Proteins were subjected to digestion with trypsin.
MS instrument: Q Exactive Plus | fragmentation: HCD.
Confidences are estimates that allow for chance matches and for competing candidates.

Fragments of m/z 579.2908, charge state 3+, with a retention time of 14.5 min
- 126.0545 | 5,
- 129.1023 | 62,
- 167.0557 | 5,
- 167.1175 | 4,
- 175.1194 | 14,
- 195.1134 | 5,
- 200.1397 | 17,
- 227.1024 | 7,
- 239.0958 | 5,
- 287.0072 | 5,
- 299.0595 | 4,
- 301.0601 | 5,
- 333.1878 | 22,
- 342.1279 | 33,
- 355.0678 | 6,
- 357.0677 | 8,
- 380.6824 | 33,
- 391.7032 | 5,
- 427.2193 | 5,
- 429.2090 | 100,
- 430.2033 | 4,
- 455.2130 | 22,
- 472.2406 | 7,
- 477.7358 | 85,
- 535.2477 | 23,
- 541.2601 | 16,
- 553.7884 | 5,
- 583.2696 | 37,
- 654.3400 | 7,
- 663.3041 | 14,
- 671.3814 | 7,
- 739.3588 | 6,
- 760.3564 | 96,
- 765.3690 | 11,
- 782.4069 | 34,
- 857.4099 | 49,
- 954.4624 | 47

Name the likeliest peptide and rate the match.
AKPEDIQPPPQSDSAR
Assignment confidence: secure, 99%

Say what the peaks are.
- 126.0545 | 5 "?",
- 129.1023 | 62 "?",
- 167.0557 | 5 "?",
- 167.1175 | 4 "PP-CO internal",
- 175.1194 | 14 "y1+",
- 195.1134 | 5 "PP internal",
- 200.1397 | 17 "b2+",
- 227.1024 | 7 "PE internal",
- 239.0958 | 5 "?",
- 287.0072 | 5 "?",
- 299.0595 | 4 "?",
- 301.0601 | 5 "?",
- 333.1878 | 22 "y3+",
- 342.1279 | 33 "PED internal",
- 355.0678 | 6 "?",
- 357.0677 | 8 "?",
- 380.6824 | 33 "y7++",
- 391.7032 | 5 "b7++",
- 427.2193 | 5 "?",
- 429.2090 | 100 "y8++",
- 430.2033 | 4 "y4-H2O+",
- 455.2130 | 22 "PEDI internal",
- 472.2406 | 7 "?",
- 477.7358 | 85 "y9++",
- 535.2477 | 23 "y5+",
- 541.2601 | 16 "b5+",
- 553.7884 | 5 "?",
- 583.2696 | 37 "PEDIQ internal",
- 654.3400 | 7 "b6+",
- 663.3041 | 14 "y6+",
- 671.3814 | 7 "?",
- 739.3588 | 6 "?",
- 760.3564 | 96 "y7+",
- 765.3690 | 11 "b7-NH3+",
- 782.4069 | 34 "b7+",
- 857.4099 | 49 "y8+",
- 954.4624 | 47 "y9+"